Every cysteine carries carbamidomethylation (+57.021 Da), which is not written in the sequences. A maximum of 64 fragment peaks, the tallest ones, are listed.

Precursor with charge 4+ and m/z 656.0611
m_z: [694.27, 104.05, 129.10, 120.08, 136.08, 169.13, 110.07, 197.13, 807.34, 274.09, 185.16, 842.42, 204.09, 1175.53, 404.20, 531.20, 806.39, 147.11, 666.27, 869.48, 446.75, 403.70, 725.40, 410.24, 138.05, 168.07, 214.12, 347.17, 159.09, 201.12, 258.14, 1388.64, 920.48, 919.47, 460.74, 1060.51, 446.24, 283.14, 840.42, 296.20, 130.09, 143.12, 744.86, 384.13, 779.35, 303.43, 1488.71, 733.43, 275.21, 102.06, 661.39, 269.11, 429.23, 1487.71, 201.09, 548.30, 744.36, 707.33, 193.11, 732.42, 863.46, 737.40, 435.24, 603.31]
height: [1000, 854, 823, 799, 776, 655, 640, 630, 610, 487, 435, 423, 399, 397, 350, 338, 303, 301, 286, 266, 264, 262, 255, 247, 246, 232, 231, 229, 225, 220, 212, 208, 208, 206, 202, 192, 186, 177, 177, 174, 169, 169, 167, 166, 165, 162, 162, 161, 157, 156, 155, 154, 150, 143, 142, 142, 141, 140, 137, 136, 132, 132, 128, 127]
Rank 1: HMDFYIMPVVNVDGYDYTWKK (confidence 0.99)
Chemical formula: C123H173N27O33S2
Theoretical neutral mass: 2620.2131 Da
Precursor mass error: +0.9 ppm
Explained intensity: 62%
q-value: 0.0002
Neutral mass: 2620.215 Da
Order not fixed by the main ion series: H1-M2, P8-V9, N11-V12, G14-Y15, Y17-W19
Fragment annotation:
104.05 → M immonium
110.07 → H immonium
120.08 → F immonium
129.10 → y1-H2O
130.09 → y1-NH3
136.08 → Y immonium
147.11 → y1
159.09 → W immonium
169.13 → int(PV-CO)
197.13 → int(PV)
214.12 → int(VN)
269.11 → b2
275.21 → y2
296.20 → int(PVV)
384.13 → b3
410.24 → int(PVVN)
531.20 → b4
666.27 → a5
694.27 → b5
725.40 → y5
744.36 → y12 2+
744.86 → y12 2+ 13C
779.35 → a6
807.34 → b6
840.42 → y6
842.42 → y14 2+
1060.51 → y8
1175.53 → y9
1388.64 → y11
1487.71 → y12
1488.71 → y12 13C

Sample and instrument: Enzyme used for proteolysis: trypsin. Tandem mass spectra were obtained on Q Exactive HF-X.